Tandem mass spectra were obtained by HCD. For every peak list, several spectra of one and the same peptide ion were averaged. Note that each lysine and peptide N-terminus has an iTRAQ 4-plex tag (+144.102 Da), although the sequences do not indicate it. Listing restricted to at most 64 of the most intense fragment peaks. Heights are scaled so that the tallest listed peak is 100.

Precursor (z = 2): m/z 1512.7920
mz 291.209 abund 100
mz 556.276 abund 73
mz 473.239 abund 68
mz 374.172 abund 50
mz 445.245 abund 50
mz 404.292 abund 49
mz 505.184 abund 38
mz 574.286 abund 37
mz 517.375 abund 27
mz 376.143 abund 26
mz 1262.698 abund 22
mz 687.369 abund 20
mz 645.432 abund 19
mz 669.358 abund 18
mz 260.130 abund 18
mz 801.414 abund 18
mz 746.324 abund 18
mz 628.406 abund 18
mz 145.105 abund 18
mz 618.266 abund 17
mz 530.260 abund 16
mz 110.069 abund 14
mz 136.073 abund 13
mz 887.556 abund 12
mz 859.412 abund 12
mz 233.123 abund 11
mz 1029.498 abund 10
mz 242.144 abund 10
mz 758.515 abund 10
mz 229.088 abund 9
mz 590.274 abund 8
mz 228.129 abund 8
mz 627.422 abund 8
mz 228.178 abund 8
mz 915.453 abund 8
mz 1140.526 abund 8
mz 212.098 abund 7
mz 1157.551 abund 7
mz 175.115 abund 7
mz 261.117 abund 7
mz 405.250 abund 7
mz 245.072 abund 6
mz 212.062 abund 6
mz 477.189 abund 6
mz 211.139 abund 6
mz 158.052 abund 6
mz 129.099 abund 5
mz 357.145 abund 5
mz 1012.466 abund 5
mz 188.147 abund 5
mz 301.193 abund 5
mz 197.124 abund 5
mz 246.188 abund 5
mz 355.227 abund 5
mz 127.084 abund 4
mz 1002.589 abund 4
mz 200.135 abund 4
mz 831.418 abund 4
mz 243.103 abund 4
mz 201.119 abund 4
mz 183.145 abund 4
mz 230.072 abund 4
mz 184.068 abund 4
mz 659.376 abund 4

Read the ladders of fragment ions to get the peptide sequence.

The precursor ion at m/z 1512.7920 carries charge 2+, so its neutral mass is 3023.569 Da.

Start at 19.018 (water plus a proton) and follow the y series from the C-terminus:
y1 291.209: +272.191 = K(+144.10)
y2 404.292: +113.083 = L/I
y3 517.375: +113.083 = L/I
y4 645.432: +128.057 = Q
y5 758.515: +113.083 = L/I
y6 887.556: +129.041 = E
y7 1002.589: +115.033 = D
y9 1262.698: +260.109 = a gap that may be L/I + M(+15.99), or P + Y (this step gives no order)
Interval from the last y ion to the full peptide (MH+): 1761.88 = an unresolved gap

The b series goes from the N-terminus, and its starting value is a proton (1.007):
b1 260.130: +259.123 = D with the terminal +144.10
b2 374.172: +114.042 = N
b3 473.239: +99.067 = V
b4 574.286: +101.047 = T
b5 687.369: +113.083 = L/I
b6 801.414: +114.045 = N
b7 915.453: +114.039 = N
b8 1029.498: +114.045 = N
b9 1157.551: +128.053 = Q

b 1157.551 plus y 1262.698 differs from the neutral mass plus two protons by 605.33 = an unresolved gap

That gives DNVTLNNNQ<gap 605.33><gap 260.109>DELQLLK; these steps do not settle the rest. Each L may be isoleucine.

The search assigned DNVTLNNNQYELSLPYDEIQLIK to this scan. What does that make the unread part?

- YELSL: calculated 605.306, observed 605.33
- PY: calculated 260.116, observed 260.109
The whole peptide comes to 3023.570 Da, against 3023.569 measured.

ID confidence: very high, 99%
Annotation: 136.073: imm(Y) | 145.105: whole tag | 183.145: internal LP-CO | 200.135: internal LN-CO | 201.119: internal VT | 211.139: internal LP | 228.129: internal LN | 229.088: internal NN | 233.123: internal PY-CO | 242.144: internal IQ | 243.103: internal NQ | 245.072: internal DE | 260.130: b1 | 261.117: internal PY | 291.209: y1 | 355.227: internal IQL | 357.145: b2-NH3 | 374.172: b2 | 376.143: internal PYD | 404.292: y2 | 445.245: a3 | 473.239: b3 | 505.184: internal PYDE | 517.375: y3 | 556.276: b4-H2O | 574.286: b4 | 618.266: internal PYDEI | 627.422: y4-H2O | 628.406: y4-NH3 | 645.432: y4 | 659.376: a5 | 669.358: b5-H2O | 687.369: b5 | 746.324: internal PYDEIQ | 758.515: y5 | 801.414: b6 | 887.556: y6 | 915.453: b7 | 1002.589: y7 | 1012.466: b8-NH3 | 1029.498: b8 | 1140.526: b9-NH3 | 1157.551: b9 | 1262.698: y9